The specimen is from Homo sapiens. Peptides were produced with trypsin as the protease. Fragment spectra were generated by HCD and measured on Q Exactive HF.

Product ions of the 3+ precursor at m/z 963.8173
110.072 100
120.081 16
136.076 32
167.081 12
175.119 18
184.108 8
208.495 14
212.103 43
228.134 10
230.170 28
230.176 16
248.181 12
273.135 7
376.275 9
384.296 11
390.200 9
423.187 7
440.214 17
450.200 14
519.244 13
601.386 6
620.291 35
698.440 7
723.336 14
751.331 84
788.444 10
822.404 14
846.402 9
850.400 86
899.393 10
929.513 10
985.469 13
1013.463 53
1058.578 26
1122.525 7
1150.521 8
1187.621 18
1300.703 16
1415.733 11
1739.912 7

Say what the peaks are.
175.119 [y1+ +R] | 788.444 [y6+] | 1058.578 [y9+ +GNV] | 1187.621 [y10+ +E] | 1300.703 [y11+ +L] | 1415.733 [y12+ +D] | 1739.912 [y15+ +PNI] | 390.200 [b1+ +[TMT6plex]-C[Carbamidomethyl]] | 519.244 [b2+ +E] | 620.291 [b3+ +T] | 751.331 [b4+ +M] | 850.400 [b5+ +V] | 1013.463 [b6+ +Y] | 1150.521 [b7+ +H] | 723.336 [a4+] | 822.404 [a5+] | 985.469 [a6+] | 1122.525 [a7+] | 184.108 [int. PN-CO] | 212.103 [int. PN] | 228.134 [int. NI] | 440.214 [int. PNID] | 110.072 [imm H] | 136.076 [imm Y] | 230.170 [cleaved tag]

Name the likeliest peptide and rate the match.
  [TMT6plex]-C[Carbamidomethyl]ETMVYHPNIDLEGNVC[Carbamidomethyl]LNILR - 99%

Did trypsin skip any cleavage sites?
Missed sites: 0.

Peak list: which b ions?
b1, b2, b3, b4, b5, b6 and b7.